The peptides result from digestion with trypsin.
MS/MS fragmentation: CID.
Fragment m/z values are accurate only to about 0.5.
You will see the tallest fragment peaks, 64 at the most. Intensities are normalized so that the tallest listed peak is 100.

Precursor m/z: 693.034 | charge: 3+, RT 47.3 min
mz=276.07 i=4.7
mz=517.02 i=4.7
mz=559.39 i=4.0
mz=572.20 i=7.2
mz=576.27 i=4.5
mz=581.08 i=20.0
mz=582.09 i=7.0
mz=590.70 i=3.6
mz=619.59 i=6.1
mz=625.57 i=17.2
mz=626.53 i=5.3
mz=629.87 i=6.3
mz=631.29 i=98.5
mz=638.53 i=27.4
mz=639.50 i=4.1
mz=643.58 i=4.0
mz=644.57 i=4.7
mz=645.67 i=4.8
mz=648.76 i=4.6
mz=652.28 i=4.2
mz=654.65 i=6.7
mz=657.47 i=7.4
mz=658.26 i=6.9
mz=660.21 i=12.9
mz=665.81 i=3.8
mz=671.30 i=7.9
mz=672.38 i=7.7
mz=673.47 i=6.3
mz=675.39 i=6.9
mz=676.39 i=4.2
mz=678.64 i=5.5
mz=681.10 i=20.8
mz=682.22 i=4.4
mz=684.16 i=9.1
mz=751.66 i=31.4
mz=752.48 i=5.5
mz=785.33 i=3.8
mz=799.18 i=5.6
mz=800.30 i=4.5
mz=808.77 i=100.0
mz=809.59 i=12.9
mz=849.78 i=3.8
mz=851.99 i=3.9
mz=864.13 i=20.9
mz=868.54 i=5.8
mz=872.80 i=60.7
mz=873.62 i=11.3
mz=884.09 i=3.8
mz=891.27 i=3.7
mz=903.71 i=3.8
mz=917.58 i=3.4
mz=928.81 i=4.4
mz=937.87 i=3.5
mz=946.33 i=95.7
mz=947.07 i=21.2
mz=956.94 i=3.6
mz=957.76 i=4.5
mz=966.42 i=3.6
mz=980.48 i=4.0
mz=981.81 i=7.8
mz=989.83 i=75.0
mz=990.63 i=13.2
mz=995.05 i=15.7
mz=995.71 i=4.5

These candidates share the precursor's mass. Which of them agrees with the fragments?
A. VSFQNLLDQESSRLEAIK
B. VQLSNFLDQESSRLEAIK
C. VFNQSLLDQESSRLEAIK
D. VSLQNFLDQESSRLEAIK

Answer: A
Matched b and y ions stand at 15 for A, 11 for B, 12 for C and 11 for D.

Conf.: 99%
Explained peaks: 808.77 = y14^2+; 631.29 = b11^2+ or y16^3+; 946.33 = y16^2+; 989.83 = y17^2+; 872.80 = y15^2+; 751.66 = y13^2+; 638.53 = y11^2+; 581.08 = y10^2+; 660.21 = y17^3+; 576.27 = b5; 917.58 = b8